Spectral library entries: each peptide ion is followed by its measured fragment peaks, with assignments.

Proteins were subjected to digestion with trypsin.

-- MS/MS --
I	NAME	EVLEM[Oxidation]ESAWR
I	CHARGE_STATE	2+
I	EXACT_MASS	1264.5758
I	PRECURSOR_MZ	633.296
Ion m/z	Relative intensity	Ion
272.1781	18
352.1540	9
361.1929	18	y2
398.1770	10	y6^2+
432.2366	8	y3
435.2215	7
437.2182	7
519.2653	31	y4
519.7325	18
531.2878	14
559.7546	9
570.7883	8
571.3080	10
583.2779	9
584.2986	8
593.3215	15
602.3214	8
602.3368	16
610.3043	10
624.7958	8
625.3244	13
648.3066	28	y5
676.4093	8
731.3500	29
743.3636	10
775.4199	8
795.3427	65	y6
807.3633	10
809.3276	9
815.3882	9
842.3753	11
878.3854	12
878.4084	20
901.4330	82
924.3892	54	y7
965.4280	100
966.4562	10
973.4583	14
1037.4642	29	y8
1078.5308	9
Confidence in the match: confident

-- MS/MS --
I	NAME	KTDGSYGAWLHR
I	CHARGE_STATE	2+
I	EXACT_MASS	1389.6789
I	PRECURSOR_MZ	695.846
Ion m/z	Relative intensity	Ion
312.1787	4	y2
315.0993	3
337.1553	3
345.1844	13
354.2304	3
365.5958	3
402.1962	6	b4
425.2649	10	y3
499.7597	6
516.2174	4
534.2827	4
562.2933	4
588.7811	3
606.6718	3
624.3024	4
634.2482	4
664.8802	4
669.3419	4
673.8671	3
678.8233	4
686.8543	5
687.3383	19	precursor-NH3^2+
709.3140	5	b7
739.3970	7	y6
753.3692	3
794.3633	3
800.4341	3
902.4608	14	y7
907.4328	4
989.4941	6	y8
991.5643	3
1046.5127	9	y9
1051.5192	4
1089.4779	4
1144.5234	4	y10-NH3
1161.5470	4	y10
1162.5347	5
1163.5607	4
1262.5902	6	y11
1391.6980	100
Confidence in the match: confident